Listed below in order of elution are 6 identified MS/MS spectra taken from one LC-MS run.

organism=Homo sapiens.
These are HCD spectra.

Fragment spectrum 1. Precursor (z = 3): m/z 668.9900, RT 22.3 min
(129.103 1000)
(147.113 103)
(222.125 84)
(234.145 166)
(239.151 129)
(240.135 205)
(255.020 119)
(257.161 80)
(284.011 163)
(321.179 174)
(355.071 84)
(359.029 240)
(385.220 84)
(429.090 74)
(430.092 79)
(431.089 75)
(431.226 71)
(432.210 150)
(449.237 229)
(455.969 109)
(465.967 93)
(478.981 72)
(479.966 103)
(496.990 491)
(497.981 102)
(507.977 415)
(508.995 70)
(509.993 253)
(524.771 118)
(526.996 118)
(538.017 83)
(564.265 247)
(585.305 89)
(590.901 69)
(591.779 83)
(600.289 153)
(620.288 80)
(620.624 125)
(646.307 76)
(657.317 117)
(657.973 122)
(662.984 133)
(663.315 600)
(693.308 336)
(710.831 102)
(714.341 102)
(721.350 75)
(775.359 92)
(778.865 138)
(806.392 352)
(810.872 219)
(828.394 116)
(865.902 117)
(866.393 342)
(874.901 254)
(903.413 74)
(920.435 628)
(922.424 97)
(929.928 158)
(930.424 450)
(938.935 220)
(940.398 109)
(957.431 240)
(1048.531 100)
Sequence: KQQAEENEKNLEDQSSK (0.99)
Peak assignments: 129.10 (y1-H2O) | 147.11 (y1) | 234.15 (y2) | 239.15 (b2-H2O) | 240.14 (b2-NH3) | 257.16 (b2) | 321.18 (y3) | 385.22 (b3) | 431.23 (y4-H2O) | 432.21 (y4-NH3) | 449.24 (y4) | 524.77 (y9 2+) | 564.27 (y5) | 585.31 (b5) | 591.78 (b10-NH3 2+) | 600.29 (b10 2+) | 646.31 (y11 2+) | 662.98 (p-H2O 3+) | 663.32 (p-NH3 3+) | 693.31 (y6) | 710.83 (y12 2+) | 714.34 (b6) | 721.35 (b12 2+) | 775.36 (y13 2+) | 778.87 (b13 2+) | 806.39 (y7) | 810.87 (y14 2+) | 828.39 (b7) | 865.90 (y15-H2O 2+) | 866.39 (y15-NH3 2+) | 874.90 (y15 2+) | 903.41 (y8-NH3) | 920.44 (y8) | 929.93 (b16 2+) | 930.42 (y16-NH3 2+) | 938.94 (y16 2+) | 940.40 (b8-NH3) | 957.43 (b8) | 1048.53 (y9)

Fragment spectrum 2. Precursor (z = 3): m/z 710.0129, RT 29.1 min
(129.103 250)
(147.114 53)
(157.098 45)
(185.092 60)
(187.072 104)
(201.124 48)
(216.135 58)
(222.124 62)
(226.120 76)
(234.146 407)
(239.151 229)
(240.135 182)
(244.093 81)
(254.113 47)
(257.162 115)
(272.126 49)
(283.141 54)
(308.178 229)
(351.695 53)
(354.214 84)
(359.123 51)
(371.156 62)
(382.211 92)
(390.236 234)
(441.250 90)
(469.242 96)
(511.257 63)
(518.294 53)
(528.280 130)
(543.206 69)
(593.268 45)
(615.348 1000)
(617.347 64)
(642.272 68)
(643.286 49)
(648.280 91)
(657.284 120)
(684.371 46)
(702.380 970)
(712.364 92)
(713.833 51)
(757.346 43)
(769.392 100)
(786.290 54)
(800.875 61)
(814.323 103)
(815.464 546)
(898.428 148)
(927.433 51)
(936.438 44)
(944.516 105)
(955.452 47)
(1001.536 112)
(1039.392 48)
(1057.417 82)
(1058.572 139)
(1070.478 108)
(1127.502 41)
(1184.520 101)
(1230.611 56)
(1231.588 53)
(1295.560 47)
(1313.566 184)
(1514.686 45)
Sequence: KQPSSPSGEGDGGELSPQGVSK (0.99)
Peak assignments: 129.10 (y1-H2O) | 147.11 (y1) | 157.10 (int GV) | 185.09 (int PS) | 187.07 (int GE) | 201.12 (int LS) | 216.14 (y2-H2O) | 226.12 (int QP) | 234.15 (y2) | 239.15 (b2-H2O) | 240.14 (b2-NH3) | 244.09 (int GEG) | 254.11 (int PSS-H2O) | 257.16 (b2) | 272.13 (int PSS) | 283.14 (int PQG) | 308.18 (y6 2+) | 351.70 (y7 2+) | 354.21 (b3) | 359.12 (int GEGD) | 371.16 (int PSGE) | 382.21 (int PQGV) | 390.24 (y4) | 441.25 (b4) | 469.24 (int PQGVS) | 511.26 (b5-NH3) | 518.29 (y5) | 528.28 (b5) | 543.21 (int PSGEGD) | 615.35 (y6) | 648.28 (b14-H2O 2+) | 657.28 (b14 2+) | 684.37 (y7-H2O) | 702.38 (y7) | 712.36 (b7) | 713.83 (b15 2+) | 757.35 (b16 2+) | 769.39 (b8) | 800.88 (y17 2+) | 815.46 (y8) | 898.43 (b9) | 927.43 (y20-H2O 2+) | 936.44 (y20 2+) | 944.52 (y9) | 955.45 (b10) | 1001.54 (y10) | 1070.48 (b11) | 1127.50 (b12) | 1184.52 (b13) | 1230.61 (y13) | 1295.56 (b14-H2O) | 1313.57 (b14)

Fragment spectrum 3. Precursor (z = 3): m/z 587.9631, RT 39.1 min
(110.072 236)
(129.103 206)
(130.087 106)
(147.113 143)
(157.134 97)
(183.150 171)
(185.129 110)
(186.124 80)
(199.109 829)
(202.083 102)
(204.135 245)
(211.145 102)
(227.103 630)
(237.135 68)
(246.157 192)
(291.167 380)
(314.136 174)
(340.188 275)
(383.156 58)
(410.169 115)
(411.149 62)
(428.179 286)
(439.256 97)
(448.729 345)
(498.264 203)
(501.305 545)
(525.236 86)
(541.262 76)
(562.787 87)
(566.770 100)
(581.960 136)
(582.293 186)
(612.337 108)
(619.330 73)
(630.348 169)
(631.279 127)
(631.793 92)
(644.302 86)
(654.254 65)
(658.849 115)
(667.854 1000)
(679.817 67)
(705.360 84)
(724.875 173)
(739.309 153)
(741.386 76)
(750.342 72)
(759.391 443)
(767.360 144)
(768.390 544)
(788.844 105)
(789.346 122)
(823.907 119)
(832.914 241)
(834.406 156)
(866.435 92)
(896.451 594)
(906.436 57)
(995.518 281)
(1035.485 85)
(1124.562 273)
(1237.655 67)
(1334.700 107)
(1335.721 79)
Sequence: PESNPLEVHEEPLSGK (0.99)
Peak assignments: 110.07 (imm(H)) | 129.10 (y1-H2O) | 130.09 (y1-NH3) | 147.11 (y1) | 183.15 (int PL-CO) | 186.12 (y2-H2O) | 199.11 (a2) | 202.08 (int SN) | 204.14 (y2) | 211.15 (int PL) | 227.10 (b2) | 237.14 (int VH) | 291.17 (y3) | 314.14 (b3) | 340.19 (int PLE) | 410.17 (b4-H2O) | 411.15 (b4-NH3) | 428.18 (b4) | 439.26 (int PLEV) | 448.73 (y8 2+) | 498.26 (y9 2+) | 501.31 (y5) | 525.24 (b5) | 562.79 (y10 2+) | 566.77 (b10 2+) | 581.96 (p-H2O 3+) | 582.29 (p-NH3 3+) | 612.34 (y6-H2O) | 619.33 (y11 2+) | 630.35 (y6) | 658.85 (y12-H2O 2+) | 667.85 (y12 2+) | 679.82 (b12 2+) | 705.36 (int PLEVHE) | 724.88 (y13 2+) | 741.39 (y7-H2O) | 759.39 (y7) | 767.36 (b7) | 768.39 (y14 2+) | 823.91 (y15-H2O 2+) | 832.91 (y15 2+) | 866.44 (b8) | 896.45 (y8) | 995.52 (y9) | 1124.56 (y10) | 1237.66 (y11) | 1334.70 (y12)

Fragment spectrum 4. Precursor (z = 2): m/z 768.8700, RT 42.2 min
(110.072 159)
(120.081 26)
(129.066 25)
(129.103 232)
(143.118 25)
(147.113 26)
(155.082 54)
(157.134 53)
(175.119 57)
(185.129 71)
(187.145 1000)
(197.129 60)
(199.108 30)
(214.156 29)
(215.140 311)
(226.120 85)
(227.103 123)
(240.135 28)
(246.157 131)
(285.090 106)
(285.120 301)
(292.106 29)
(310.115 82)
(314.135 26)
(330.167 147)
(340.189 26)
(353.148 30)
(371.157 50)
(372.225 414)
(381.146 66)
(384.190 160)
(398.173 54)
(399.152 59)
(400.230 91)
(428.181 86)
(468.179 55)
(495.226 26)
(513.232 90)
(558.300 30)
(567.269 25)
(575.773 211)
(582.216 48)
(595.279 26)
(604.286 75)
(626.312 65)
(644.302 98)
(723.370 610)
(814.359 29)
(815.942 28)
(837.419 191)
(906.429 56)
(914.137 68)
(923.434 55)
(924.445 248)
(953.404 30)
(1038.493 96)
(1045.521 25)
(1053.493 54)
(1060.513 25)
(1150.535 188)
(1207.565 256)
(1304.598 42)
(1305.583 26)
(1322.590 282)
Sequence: TLDGPESNPLEVHE (0.99)
Peak assignments: 110.07 (imm(H)) | 155.08 (int GP) | 187.15 (a2) | 197.13 (b2-H2O) | 199.11 (int PE-CO) | 215.14 (b2) | 227.10 (int PE) | 285.12 (y2) | 314.14 (int PES) | 330.17 (b3) | 340.19 (int PLE) | 371.16 (int GPES) | 384.19 (y3) | 399.15 (int DGPE) | 428.18 (int PESN) | 495.23 (y4-H2O) | 513.23 (y4) | 575.77 (y10 2+) | 595.28 (b6-H2O) | 604.29 (y11 2+) | 626.31 (y5) | 723.37 (y6) | 814.36 (b8) | 837.42 (y7) | 906.43 (y8-H2O) | 924.45 (y8) | 1053.49 (y9) | 1150.54 (y10) | 1207.57 (y11) | 1322.59 (y12)

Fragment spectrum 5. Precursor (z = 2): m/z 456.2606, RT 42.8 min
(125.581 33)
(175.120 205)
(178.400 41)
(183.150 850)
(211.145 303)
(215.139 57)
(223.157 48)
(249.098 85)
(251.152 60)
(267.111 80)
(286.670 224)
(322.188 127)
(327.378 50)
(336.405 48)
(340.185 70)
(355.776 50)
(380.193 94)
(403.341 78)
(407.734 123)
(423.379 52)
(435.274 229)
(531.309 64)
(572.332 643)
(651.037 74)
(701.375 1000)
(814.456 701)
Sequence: PLEHIFR (0.99)
Peak assignments: 175.12 (y1) | 183.15 (a2) | 211.15 (b2) | 223.16 (int HI-CO) | 249.10 (int EH-H2O) | 251.15 (int HI) | 267.11 (int EH) | 286.67 (y4 2+) | 322.19 (y2) | 340.19 (b3) | 380.19 (int LEH) | 407.73 (y6 2+) | 435.27 (y3) | 572.33 (y4) | 701.38 (y5) | 814.46 (y6)

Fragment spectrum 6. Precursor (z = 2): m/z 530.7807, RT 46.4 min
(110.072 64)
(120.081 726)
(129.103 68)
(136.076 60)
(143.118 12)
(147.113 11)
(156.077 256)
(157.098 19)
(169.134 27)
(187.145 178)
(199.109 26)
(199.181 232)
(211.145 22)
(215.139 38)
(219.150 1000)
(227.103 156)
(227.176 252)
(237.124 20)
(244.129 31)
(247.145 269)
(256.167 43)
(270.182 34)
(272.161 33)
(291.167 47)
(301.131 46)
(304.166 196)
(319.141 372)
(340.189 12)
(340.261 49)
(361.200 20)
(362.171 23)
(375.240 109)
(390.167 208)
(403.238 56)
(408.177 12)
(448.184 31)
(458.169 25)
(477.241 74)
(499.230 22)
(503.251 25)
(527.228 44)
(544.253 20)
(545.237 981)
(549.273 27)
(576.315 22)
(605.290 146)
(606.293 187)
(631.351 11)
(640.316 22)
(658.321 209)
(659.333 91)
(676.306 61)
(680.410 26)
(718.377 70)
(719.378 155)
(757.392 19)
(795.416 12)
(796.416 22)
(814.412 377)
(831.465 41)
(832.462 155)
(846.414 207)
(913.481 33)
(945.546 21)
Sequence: FVGVIPQ[+0.9840]YH (0.99)
Peak assignments: 110.07 (imm(H)) | 120.08 (imm(F)) | 129.10 (int VG-CO) | 136.08 (imm(Y)) | 156.08 (y1) | 157.10 (int VG) | 199.11 (int PQ[+0.9840]-CO) | 211.15 (int IP) | 219.15 (a2) | 227.10 (int PQ[+0.9840]) | 247.15 (b2) | 256.17 (int VGV) | 270.18 (int GVI) | 301.13 (y2-H2O) | 304.17 (b3) | 319.14 (y2) | 340.19 (int IPQ[+0.9840]) | 375.24 (a4) | 390.17 (int PQ[+0.9840]Y) | 403.24 (b4) | 448.18 (y3) | 503.25 (int IPQ[+0.9840]Y) | 527.23 (y4-H2O) | 545.24 (y4) | 658.32 (y5) | 757.39 (y6) | 814.41 (y7) | 913.48 (y8)